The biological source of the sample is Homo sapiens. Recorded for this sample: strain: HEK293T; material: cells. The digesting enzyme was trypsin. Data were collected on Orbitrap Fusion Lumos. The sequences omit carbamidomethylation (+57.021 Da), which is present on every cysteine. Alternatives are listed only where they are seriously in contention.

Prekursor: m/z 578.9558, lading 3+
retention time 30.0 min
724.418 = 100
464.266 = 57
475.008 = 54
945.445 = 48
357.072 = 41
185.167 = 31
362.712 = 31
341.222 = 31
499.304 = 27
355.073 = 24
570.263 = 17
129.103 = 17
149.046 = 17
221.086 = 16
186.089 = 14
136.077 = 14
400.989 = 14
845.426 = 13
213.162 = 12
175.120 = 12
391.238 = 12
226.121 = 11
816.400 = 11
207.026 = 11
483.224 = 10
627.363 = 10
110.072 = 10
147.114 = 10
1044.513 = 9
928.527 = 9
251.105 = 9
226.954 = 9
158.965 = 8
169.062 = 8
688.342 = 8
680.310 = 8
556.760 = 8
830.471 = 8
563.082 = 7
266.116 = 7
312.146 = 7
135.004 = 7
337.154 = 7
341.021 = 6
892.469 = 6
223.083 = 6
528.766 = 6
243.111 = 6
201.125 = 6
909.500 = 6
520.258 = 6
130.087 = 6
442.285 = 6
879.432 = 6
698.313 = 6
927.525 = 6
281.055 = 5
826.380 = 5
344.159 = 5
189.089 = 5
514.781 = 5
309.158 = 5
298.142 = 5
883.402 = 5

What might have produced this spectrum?
QGPAETGGQGQPQGPGLR - 0.99

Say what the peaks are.
b2-NH3+ (169.062), y1+ (175.120), b2+ (186.089), GPA internal (226.121), GGQ internal (243.111), b3-NH3+ (266.116), PAE internal (298.142), b4-NH3+ (337.154), TGGQ internal (344.159), y7++ (362.712), y4+ (442.285), b5+ (483.224), y5+ (499.304), y6+ (627.363), b8-H2O+ (680.310), b8+ (698.313), y7+ (724.418), b9+ (826.380), b10+ (883.402), y9-NH3+ (892.469), y9+ (909.500)

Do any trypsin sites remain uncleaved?
Zero.

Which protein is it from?
Protein SCO2 homolog, mitochondrial (SCO2, O43819), residues 41 to 58.

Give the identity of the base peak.
For m/z 724.418, the assignment is y7+: the last 7 residues (PQGPGLR), charge 1+.